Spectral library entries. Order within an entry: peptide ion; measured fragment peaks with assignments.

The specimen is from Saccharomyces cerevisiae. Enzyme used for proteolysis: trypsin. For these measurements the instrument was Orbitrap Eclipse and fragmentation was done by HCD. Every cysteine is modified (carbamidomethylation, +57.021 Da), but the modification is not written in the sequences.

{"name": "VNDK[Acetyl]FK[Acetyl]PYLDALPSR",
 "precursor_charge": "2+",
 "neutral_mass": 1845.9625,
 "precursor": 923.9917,
 "peaks": [[171.11, 6], [175.12, 11, "y1"], [181.56, 15], [199.11, 12], [214.12, 4, "b2"], [217.13, 6], [245.13, 11], [271.66, 7], [286.14, 8], [294.95, 4], [314.14, 4], [315.04, 3], [318.18, 6], [328.17, 4], [329.15, 4, "b3"], [342.18, 3, "y3-NH3"], [346.18, 41], [358.21, 3], [359.20, 23, "y3"], [383.16, 3], [386.22, 3], [398.24, 3], [400.18, 12, "internal NDK[Acetyl]"], [417.25, 3], [431.27, 7], [433.21, 4, "internal DK[Acetyl]F"], [442.22, 10], [459.26, 6], [472.29, 5, "y4"], [488.29, 4, "internal K[Acetyl]FK[Acetyl]"], [499.25, 9, "b4"], [525.29, 7], [542.32, 32], [547.25, 5, "internal NDK[Acetyl]F"], [583.31, 3], [646.32, 4, "b5"], [658.35, 7, "y6"], [673.36, 3, "internal PYLDAL"], [697.35, 3], [700.33, 3], [709.33, 5], [727.34, 3], [771.43, 5, "y7"], [810.44, 5], [860.43, 3], [866.41, 4], [883.44, 26], [934.50, 4, "y8"], [980.54, 3], [1014.53, 3, "y9-NH3"], [1031.55, 100, "y9"], [1043.04, 3], [1043.54, 6], [1108.56, 3], [1147.58, 3], [1156.09, 27], [1156.59, 49], [1201.66, 28, "y10"], [1213.13, 5], [1286.67, 5], [1348.73, 22, "y11"], [1428.74, 8], [1633.86, 3, "y13"], [1770.87, 3]]}
Probability: 0.90

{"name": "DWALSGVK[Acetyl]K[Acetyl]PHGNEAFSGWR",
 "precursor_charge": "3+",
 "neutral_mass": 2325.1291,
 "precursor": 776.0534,
 "peaks": [[157.13, 4], [159.09, 5, "imm(W)"], [175.12, 9, "y1"], [181.56, 5], [181.57, 17], [187.09, 5], [188.14, 7], [199.18, 4], [240.13, 4], [242.15, 6], [256.09, 16], [274.12, 43, "a2"], [284.10, 10, "b2-H2O"], [294.95, 5], [302.11, 59, "b2"], [327.20, 5, "internal GVK[Acetyl]"], [341.22, 10, "internal K[Acetyl]K[Acetyl]"], [371.19, 4], [373.15, 48, "b3"], [414.24, 11, "internal SGVK[Acetyl]"], [431.26, 6], [486.24, 6, "b4"], [505.25, 5, "y4"], [541.30, 5], [580.77, 9, "y10++"], [584.34, 10], [585.76, 7], [602.30, 4], [612.29, 5], [629.29, 14, "y11++"], [630.30, 14], [652.32, 5, "y5"], [654.83, 7], [655.33, 7], [658.29, 15], [676.31, 23], [681.33, 4], [704.30, 24], [714.35, 12, "y12++"], [723.36, 5, "y6"], [754.33, 4], [764.36, 4], [770.04, 7], [782.44, 4], [794.42, 4], [799.40, 17, "y13++"], [799.90, 22, "y13++ iso1"], [848.93, 7, "y14++"], [877.44, 30, "y15++"], [912.45, 5, "y16-NH3++"], [920.96, 50, "y16++"], [961.50, 5], [968.99, 4, "y17-NH3++"], [977.50, 21, "y17++"], [1005.01, 4], [1013.02, 13, "y18++"], [1023.47, 18, "y9"], [1160.52, 9, "y10"], [1240.55, 4, "y11-NH3"], [1257.58, 100, "y11"], [1308.65, 4], [1381.70, 4], [1427.69, 12, "y12"], [1597.78, 4, "y13"]]}
Probability: 0.90